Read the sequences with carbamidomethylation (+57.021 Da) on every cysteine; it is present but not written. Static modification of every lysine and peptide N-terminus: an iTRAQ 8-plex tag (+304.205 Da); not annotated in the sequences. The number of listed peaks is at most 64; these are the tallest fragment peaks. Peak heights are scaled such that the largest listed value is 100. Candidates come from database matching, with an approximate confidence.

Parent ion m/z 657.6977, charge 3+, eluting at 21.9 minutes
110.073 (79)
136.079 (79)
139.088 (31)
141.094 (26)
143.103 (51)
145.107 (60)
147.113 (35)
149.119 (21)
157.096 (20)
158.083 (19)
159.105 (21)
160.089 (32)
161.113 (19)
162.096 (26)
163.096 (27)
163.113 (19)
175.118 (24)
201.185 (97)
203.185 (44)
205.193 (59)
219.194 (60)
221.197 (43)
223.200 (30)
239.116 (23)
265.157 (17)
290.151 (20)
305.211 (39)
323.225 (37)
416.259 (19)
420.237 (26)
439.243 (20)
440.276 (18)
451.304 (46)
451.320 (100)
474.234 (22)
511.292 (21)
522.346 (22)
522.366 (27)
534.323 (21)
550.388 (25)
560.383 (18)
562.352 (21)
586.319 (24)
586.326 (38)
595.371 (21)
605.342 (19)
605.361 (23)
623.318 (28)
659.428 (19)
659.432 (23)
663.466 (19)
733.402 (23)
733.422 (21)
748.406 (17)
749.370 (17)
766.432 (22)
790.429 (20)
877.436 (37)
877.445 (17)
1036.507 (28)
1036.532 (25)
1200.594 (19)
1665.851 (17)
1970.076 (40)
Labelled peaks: 451.320 [y1], 522.346 [y2], 534.323 [b2], 605.361 [b3], 733.422 [b4], 790.429 [b5], 1036.507 [b7], 110.073 [imm. H], 305.211 [whole tag]
Proposed sequence: QTAQGMDYLHAK (90%)
Mods: only the fixed ones | Molecular formula: C72[13C]14H139N23[15N]2O25S | Monoisotopic mass: 1970.0505 Da | Precursor mass error: +10.5 ppm | Explained intensity: 18% | Neutral mass: 1970.071 Da | Order not shown by the fragments: Q1-T2, M6-D7, Y8-H10

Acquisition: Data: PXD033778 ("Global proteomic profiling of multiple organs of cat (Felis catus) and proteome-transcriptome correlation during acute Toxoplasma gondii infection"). The sample was obtained from Felis catus. Experimental condition: time: 7 days post-infection. Peptides were generated by digestion with trypsin. Measured on TripleTOF 5600.